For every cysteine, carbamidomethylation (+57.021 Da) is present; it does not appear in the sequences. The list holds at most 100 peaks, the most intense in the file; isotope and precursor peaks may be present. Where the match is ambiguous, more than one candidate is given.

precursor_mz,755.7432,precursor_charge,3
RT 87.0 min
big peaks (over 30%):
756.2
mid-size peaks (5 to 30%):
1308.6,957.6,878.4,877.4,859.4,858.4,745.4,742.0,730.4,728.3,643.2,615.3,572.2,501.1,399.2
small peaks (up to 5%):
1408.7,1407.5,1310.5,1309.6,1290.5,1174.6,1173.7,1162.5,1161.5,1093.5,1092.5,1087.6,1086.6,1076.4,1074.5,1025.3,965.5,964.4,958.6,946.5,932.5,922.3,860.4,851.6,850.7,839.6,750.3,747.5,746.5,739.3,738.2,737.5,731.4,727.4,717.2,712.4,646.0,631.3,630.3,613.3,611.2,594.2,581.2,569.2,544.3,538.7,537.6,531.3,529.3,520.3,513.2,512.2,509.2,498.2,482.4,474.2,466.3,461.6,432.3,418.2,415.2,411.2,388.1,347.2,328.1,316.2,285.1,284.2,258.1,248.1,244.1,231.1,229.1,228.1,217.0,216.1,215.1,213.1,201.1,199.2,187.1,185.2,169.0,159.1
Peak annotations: 858.4 = y8 | 745.4 = y7 | 877.4 = b8 | 730.4 = b7 | 1308.6 = b12 | 957.6 = y9 | 878.4 = b8 iso1 | 746.5 = y7 iso1 | 531.3 = y5 | 1309.6 = b12 iso1 | 1092.5 = b10 | 418.2 = y4 | 248.1 = y2 | 544.3 = b5 | 631.3 = b6 | 964.4 = b9 | 958.6 = y9 iso1 | 1173.7 = y11 | 731.4 = b7 iso1 | 1074.5 = b10-H2O | 727.4 = y7-H2O | 1161.5 = b11-H2O | 347.2 = y3 | 1093.5 = b10 iso1 | 630.3 = y6 | 646.0 = b12-H2O++ | 1086.6 = y10 | 965.5 = b9 iso1 | 231.1 = y2-NH3
Peptide: (pyro)-QVPVHSVFSQSEVIDVIAVTK, 99%
Precursor mass error: +1.1 ppm; Matched intensity: 30%; Backbone bonds with an ion: 15 of 20; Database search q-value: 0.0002; Source protein: Ribosomal protein uL3-like (RPL3L, Q92901); Location: 204-224; Measured neutral mass: 2264.208 Da; Residues the ladder does not order: Q1-H5, T20-K21

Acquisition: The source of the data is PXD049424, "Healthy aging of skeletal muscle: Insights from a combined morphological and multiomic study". The specimen is from Homo sapiens. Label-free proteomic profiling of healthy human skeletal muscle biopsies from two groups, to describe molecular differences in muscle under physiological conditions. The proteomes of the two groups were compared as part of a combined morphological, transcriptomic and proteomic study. Recorded for this sample: material: skeletal muscle biopsy; clinical group: healthy (no neuromuscular disorder); extract: whole tissue protein lysate, tryptic digest. Digestion was done with trypsin. The mass spectrometer used was Orbitrap Fusion Lumos, with HCD as the fragmentation method. Expect fragment mass errors of up to 0.5 m/z.